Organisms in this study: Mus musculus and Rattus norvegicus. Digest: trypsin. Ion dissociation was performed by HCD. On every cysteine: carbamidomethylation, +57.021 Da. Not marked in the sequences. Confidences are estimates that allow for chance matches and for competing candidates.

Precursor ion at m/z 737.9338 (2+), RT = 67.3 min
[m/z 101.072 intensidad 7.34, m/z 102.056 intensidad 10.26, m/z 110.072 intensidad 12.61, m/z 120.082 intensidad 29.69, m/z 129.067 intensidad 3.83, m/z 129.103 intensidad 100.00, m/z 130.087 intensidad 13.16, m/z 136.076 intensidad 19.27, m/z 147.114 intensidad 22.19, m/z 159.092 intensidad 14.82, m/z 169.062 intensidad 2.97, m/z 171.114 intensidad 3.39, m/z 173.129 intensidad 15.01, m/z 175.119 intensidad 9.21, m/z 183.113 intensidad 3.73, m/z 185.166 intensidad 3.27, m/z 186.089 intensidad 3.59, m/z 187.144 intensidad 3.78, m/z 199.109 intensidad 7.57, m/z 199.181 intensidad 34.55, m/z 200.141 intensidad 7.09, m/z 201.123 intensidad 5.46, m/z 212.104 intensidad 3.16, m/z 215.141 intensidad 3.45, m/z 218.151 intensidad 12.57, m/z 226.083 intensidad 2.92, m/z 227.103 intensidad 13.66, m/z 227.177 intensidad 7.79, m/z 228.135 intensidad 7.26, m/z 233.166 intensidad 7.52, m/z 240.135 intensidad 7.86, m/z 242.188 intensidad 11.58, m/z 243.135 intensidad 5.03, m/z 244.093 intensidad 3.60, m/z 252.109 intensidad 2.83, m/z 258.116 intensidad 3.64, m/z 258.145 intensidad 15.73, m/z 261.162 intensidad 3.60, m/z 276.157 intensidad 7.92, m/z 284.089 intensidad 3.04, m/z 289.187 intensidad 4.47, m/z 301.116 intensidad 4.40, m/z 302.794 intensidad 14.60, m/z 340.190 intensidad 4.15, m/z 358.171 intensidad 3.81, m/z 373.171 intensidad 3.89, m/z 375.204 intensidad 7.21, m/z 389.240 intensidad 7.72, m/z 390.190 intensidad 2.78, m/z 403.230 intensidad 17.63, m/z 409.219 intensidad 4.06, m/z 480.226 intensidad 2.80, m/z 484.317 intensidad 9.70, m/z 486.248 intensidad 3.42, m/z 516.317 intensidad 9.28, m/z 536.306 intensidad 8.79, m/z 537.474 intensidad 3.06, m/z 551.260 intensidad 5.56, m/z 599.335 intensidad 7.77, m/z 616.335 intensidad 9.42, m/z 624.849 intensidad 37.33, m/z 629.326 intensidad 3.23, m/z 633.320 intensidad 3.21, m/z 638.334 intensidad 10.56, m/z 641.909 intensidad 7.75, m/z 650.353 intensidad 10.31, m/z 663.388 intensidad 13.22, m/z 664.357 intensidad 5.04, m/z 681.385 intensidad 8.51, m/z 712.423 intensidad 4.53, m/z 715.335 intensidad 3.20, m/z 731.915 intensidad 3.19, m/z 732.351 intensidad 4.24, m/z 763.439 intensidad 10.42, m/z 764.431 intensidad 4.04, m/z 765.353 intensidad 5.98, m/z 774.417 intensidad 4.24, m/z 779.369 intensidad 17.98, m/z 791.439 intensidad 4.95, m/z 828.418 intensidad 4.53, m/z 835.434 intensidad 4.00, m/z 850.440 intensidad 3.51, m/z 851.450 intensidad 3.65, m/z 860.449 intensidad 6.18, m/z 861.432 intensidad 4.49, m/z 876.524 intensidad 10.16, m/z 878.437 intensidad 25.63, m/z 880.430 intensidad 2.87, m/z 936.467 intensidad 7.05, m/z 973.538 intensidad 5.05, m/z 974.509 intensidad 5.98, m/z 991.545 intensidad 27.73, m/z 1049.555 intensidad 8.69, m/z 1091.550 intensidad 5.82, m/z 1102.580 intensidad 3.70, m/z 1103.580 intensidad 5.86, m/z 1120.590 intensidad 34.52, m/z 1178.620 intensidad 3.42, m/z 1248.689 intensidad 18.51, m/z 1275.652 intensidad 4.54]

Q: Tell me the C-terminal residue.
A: The residue is lysine (K).

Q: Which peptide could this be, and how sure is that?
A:
1. ILKEDILNFLEK [secure, 99%]

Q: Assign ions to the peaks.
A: 102.056 is Imm-E, 120.082 is Imm-F, 129.103 is y(1)-H2O, 130.087 is y(1)-NH3, 147.114 is y(1), 199.181 is a(2), 227.177 is b(2), 258.145 is y(2)-H2O, 276.157 is y(2), 373.171 is int. KED, 375.204 is int. LNF, 389.240 is y(3), 484.317 is b(4), 536.306 is y(4), 599.335 is b(5), 616.335 is y(10)-NH3²⁺, 624.849 is y(10)²⁺, 633.320 is y(5)-NH3, 650.353 is y(5), 681.385 is y(11)²⁺, 712.423 is b(6), 763.439 is y(6), 876.524 is y(7), 973.538 is y(8)-H2O, 974.509 is y(8)-NH3, 991.545 is y(8), 1102.580 is y(9)-H2O, 1103.580 is y(9)-NH3, 1120.590 is y(9), 1248.689 is y(10)

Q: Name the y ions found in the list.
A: y1, y2, y3, y4, y5, y6, y7, y8, y9, y10 and y11.

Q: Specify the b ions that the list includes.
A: b2, b4, b5 and b6.

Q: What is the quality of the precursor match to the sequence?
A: The computed m/z is 737.9294; the error is therefore +5.9 ppm.